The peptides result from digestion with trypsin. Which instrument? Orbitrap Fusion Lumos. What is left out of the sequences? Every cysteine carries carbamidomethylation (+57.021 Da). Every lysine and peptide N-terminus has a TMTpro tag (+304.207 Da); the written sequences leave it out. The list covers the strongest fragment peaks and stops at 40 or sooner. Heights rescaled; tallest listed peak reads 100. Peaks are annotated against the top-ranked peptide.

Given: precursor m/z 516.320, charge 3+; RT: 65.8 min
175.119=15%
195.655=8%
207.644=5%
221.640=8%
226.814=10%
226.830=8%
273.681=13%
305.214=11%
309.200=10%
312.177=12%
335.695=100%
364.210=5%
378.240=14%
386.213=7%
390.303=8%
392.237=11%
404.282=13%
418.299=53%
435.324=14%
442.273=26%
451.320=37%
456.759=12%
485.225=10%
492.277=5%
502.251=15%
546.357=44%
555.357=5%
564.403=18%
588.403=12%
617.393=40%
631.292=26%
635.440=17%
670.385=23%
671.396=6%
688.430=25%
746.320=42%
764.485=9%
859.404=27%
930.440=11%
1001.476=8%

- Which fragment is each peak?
  y_1 = 451.320; y_2 = 564.403; y_3 = 635.440; y_4 = 764.485; b_1 = 442.273; b_1++ = 221.640; b_2 = 555.357; b_3 = 670.385; b_3++ = 335.695; b_4++ = 392.237; b_5++ = 456.759; b_6++ = 492.277; intact tag = 305.214

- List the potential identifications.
  HLDIEALK (0.99)

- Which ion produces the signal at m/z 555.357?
  Identity of m/z 555.357: b_2 - the first 2 residues (HL), charge 1+.